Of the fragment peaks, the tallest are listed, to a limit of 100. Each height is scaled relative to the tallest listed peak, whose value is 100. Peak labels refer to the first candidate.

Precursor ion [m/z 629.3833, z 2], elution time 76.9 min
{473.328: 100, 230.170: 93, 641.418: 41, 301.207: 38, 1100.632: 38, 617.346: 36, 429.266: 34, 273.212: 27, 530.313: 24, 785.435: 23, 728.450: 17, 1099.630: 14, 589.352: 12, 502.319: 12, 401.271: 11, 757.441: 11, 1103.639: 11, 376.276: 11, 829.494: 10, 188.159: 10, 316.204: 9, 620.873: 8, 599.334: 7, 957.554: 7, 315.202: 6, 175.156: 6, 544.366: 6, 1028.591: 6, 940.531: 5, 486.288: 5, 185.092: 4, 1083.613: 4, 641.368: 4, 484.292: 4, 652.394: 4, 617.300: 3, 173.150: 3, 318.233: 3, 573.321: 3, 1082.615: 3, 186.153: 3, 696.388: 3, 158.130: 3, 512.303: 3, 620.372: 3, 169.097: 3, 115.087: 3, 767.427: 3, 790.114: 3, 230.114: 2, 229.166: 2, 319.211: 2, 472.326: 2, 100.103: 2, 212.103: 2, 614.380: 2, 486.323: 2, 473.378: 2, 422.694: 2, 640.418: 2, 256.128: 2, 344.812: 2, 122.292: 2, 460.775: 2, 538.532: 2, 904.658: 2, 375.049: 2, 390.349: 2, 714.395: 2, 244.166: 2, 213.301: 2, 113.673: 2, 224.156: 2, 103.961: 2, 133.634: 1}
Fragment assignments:
| m/z | ion |
|---|---|
| 376.28 | y1 +K[TMT6plex] |
| 473.33 | y2 +P |
| 544.37 | y3 +A |
| 641.42 | y4 +P |
| 728.45 | y5 +S |
| 829.49 | y6 +T |
| 957.55 | y7 +Q |
| 301.21 | b1 +[TMT6plex]-A |
| 429.27 | b2 +Q |
| 530.31 | b3 +T |
| 617.35 | b4 +S |
| 714.40 | b5 +P |
| 785.44 | b6 +A |
| 940.53 | y7-NH3 |
| 512.30 | b3-H2O |
| 599.33 | b4-H2O |
| 696.39 | b5-H2O |
| 767.43 | b6-H2O |
| 273.21 | a1 |
| 401.27 | a2 |
| 502.32 | a3 |
| 589.35 | a4 |
| 757.44 | a6 |
| 620.37 | precursor-H2O 2+ |
| 620.87 | precursor-NH3 2+ |
| 169.10 | internal PA |
| 185.09 | internal SP |
| 212.10 | internal QT-H2O |
| 230.11 | internal QT |
| 256.13 | internal SPA |
| 230.17 | intact tag |
Possible identities:
- [TMT6plex]-AQTSPAPK[TMT6plex], probability 0.99
Molecular formula: C50[13C]8H98N12[15N]2O16; Precursor error: +2.1 ppm; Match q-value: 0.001; Source protein: ATP synthase subunit beta (ATP5F1B, G1SQA8); Location: 48-55; Organism: Oryctolagus cuniculus; Peptide ends: one end was not made by the enzyme; Order not shown by the fragments: none

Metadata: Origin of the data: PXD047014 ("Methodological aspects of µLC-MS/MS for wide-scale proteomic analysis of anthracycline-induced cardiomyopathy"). The sample originates from Oryctolagus cuniculus. Recorded for this sample: strain: New Zealand White; material: left ventricular myocardium; tmt channels: daunorubicin-treated and saline control, 3 animals each. Protein cleavage by trypsin. How were the spectra acquired? On Q Exactive, using HCD.